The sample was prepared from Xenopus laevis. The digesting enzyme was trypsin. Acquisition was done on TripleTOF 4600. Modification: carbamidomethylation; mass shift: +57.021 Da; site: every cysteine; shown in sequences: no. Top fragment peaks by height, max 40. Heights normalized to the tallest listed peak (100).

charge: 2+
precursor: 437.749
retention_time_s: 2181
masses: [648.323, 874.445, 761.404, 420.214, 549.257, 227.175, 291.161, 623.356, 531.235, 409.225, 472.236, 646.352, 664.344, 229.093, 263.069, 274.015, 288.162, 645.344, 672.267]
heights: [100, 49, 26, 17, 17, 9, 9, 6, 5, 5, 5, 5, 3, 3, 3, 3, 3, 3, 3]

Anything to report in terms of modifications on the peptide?
The answer is no.

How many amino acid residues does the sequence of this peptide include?
Its length is 8 residues.

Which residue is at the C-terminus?
K, lysine.

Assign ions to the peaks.
291.161 → y3
420.214 → y4
549.257 → y5
648.323 → y6
761.404 → y7
227.175 → b2
531.235 → y5-H2O

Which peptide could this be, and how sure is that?
ILVEEGSK
Estimated confidence: secure